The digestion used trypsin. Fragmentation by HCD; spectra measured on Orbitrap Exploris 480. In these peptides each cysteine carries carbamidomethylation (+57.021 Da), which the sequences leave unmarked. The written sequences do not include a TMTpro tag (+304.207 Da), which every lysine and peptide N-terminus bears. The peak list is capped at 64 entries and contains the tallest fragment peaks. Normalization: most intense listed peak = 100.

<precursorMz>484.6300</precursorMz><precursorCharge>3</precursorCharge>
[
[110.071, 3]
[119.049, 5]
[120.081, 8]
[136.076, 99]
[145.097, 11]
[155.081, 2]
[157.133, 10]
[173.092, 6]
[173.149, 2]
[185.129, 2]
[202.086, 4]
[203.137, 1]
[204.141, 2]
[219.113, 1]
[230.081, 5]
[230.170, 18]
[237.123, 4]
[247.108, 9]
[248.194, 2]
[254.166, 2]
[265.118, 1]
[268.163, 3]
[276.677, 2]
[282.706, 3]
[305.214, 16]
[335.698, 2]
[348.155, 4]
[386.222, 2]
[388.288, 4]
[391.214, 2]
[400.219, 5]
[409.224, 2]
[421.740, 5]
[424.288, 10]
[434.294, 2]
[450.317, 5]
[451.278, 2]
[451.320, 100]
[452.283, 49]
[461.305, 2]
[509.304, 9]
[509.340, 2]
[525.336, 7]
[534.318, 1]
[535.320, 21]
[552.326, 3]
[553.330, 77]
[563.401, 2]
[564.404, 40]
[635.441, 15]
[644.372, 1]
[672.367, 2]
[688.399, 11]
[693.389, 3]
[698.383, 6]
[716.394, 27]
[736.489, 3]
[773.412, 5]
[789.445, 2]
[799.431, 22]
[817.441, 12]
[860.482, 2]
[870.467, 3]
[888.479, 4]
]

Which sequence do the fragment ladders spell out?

Precursor m/z = 484.6300, charge = 3+, neutral mass = 1450.868 Da.

In the y series, reading runs from the C-terminus and begins at water plus a proton (19.018):
y1 451.320: +432.302 = K(+304.21)
y2 564.404: +113.084 = L/I
y3 635.441: +71.037 = A
y4 736.489: +101.048 = T
Whole peptide (MH+) minus the last y ion: 715.39 = residues not identified by this step

b-ion ladder, read starting at the N-terminus, from a single proton (1.007):
b1 452.283: +451.276 = F with the terminal +304.21
b2 553.330: +101.047 = T
b3 716.394: +163.064 = Y
b4 817.441: +101.047 = T
b5 888.479: +71.038 = A
Gap between the last b ion and the whole peptide (MH+, less water): 545.39 = maybe K(+304.21) + L/I; order not shown

The peptide matched here is FTYTALK; its mass is calculated as 1450.868 Da. Caveat: nothing in these steps tells L from I.

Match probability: 99%
Peak annotations:
* 120.08 = imm(F)
* 136.08 = imm(Y)
* 145.10 = internal TA-CO
* 155.08 = internal TA-H2O
* 157.13 = internal AL-CO
* 173.09 = internal TA
* 185.13 = internal AL
* 237.12 = internal TY-CO
* 247.11 = internal TY-H2O
* 265.12 = internal TY
* 282.71 = y2²⁺
* 305.21 = whole tag
* 424.29 = a1
* 434.29 = y1-NH3
* 451.32 = y1
* 452.28 = b1
* 525.34 = a2
* 535.32 = b2-H2O
* 553.33 = b2
* 564.40 = y2
* 635.44 = y3
* 688.40 = a3
* 698.38 = b3-H2O
* 716.39 = b3
* 736.49 = y4
* 789.45 = a4
* 799.43 = b4-H2O
* 817.44 = b4
* 860.48 = a5
* 870.47 = b5-H2O
* 888.48 = b5